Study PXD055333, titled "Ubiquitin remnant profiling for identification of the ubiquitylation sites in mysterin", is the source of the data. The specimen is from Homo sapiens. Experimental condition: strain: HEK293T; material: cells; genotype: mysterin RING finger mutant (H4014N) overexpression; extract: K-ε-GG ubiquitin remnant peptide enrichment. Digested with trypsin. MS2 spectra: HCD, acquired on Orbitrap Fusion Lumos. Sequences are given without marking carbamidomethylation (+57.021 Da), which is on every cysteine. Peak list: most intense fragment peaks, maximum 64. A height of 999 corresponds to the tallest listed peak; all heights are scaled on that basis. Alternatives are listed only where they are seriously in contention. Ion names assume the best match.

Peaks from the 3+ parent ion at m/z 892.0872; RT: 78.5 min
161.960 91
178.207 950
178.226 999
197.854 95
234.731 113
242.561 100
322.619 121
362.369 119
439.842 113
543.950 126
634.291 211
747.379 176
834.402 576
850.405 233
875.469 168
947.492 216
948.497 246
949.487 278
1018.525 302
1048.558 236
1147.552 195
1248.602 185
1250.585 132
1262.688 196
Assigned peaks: y5 at 634.291, y6 at 747.379, y7 at 834.402, y8 at 947.492, y8 M+1 at 948.497, y9 at 1018.525, y10 at 1147.552, y11 at 1248.602
Peptide: AGK(+114.04)YEQAIQCYTEAISLCPTEK (90%)
Modified residues: a diglycine remnant of ubiquitin on K3; Chemical formula: C114H180N30O40S2; Theoretical neutral mass: 2673.2415 Da; Precursor error: -0.6 ppm; Protein match: Mitochondrial import receptor subunit TOM70 (TOMM70, O94826); Residues: 127-148; Taxon: Homo sapiens; Observed mass: 2673.240 Da; Residues the ladder does not order: A1-Y11, C18-K22